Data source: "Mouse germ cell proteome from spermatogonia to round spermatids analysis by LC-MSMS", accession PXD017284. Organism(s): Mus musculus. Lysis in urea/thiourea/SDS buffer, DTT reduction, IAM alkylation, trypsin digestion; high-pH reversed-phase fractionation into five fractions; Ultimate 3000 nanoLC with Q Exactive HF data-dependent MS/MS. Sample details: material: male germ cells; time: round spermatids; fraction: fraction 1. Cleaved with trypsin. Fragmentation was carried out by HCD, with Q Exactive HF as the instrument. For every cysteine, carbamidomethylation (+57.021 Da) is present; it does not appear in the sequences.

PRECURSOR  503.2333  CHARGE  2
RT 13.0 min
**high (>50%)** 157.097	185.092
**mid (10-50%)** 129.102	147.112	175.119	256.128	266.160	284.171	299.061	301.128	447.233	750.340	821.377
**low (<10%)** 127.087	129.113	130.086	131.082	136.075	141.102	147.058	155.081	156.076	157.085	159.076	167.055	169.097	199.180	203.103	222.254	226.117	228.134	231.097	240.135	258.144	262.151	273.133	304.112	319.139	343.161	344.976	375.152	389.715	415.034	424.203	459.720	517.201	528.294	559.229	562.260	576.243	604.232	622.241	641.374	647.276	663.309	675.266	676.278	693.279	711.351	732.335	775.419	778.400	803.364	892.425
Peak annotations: 147.112 (y1); 284.171 (y2); 447.233 (y3); 562.260 (y4); 663.309 (y5); 750.340 (y6); 821.377 (y7); 185.092 (b2); 256.128 (b3); 343.161 (b4); 559.229 (b6); 129.102 (y1-18); 130.086 (y1-17); 266.160 (y2-18); 732.335 (y6-18); 803.364 (y7-18); 157.097 (a2); 228.134 (a3); 131.082 (internal-AS-28); 159.076 (internal-AS); 273.133 (internal-YH-28); 301.128 (internal-YH); 304.112 (internal-STD); 375.152 (internal-ASTD); 517.201 (internal-TDYH); 136.075 (imm(Y))
Proposed peptides:
1) (+26)-SAASTDYHK (likely)
Neutral mass: 1004.452 Da